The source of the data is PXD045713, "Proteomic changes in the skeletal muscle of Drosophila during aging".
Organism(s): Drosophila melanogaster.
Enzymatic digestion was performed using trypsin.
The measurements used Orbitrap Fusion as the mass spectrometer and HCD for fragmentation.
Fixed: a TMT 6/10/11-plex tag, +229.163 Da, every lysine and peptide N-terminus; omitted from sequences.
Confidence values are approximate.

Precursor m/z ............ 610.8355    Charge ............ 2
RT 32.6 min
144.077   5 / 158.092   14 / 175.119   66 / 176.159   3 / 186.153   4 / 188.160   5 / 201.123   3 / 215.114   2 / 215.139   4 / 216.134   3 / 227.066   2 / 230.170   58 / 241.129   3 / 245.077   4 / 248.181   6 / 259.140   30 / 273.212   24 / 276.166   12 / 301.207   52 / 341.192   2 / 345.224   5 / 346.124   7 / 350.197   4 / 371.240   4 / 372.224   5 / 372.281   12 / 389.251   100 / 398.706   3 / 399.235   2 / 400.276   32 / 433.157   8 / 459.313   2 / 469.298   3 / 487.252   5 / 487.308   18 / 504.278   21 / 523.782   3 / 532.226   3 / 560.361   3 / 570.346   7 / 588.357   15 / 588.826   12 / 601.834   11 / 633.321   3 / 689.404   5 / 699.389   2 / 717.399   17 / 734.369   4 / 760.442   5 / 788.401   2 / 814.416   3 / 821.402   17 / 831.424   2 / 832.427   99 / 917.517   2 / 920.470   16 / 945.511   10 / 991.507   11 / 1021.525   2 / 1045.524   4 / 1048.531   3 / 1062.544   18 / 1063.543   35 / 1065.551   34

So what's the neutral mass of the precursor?
Mass (neutral) 1219.656 Da, computed as (m/z − 1.00728) × 2.

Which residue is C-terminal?
R, arginine.

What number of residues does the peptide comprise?
Length: 9 residues.

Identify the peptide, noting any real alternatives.
AVSTEDITR - 99%

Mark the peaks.
158.092 (y1-NH3), 175.119 (y1), 215.139 (int IT), 227.066 (int ED-H2O), 230.170 (whole tag), 245.077 (int ED), 259.140 (y2-NH3), 273.212 (a1), 276.166 (y2), 301.207 (b1), 346.124 (int TED), 371.240 (y3-H2O), 372.224 (y3-NH3), 372.281 (a2), 389.251 (y3), 400.276 (b2), 433.157 (int STED), 459.313 (a3), 469.298 (b3-H2O), 487.252 (y4-NH3), 487.308 (b3), 504.278 (y4), 560.361 (a4), 570.346 (b4-H2O), 588.357 (b4), 601.834 (parent-H2O 2+), 633.321 (y5), 689.404 (a5), 699.389 (b5-H2O), 717.399 (b5), 734.369 (y6), 814.416 (b6-H2O), 821.402 (y7), 832.427 (b6), 917.517 (a7), 920.470 (y8), 945.511 (b7)

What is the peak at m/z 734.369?
Assignment for m/z 734.369: y6, i.e. the last 6 residues (TEDITR), charge 1+.

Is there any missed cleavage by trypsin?
None present.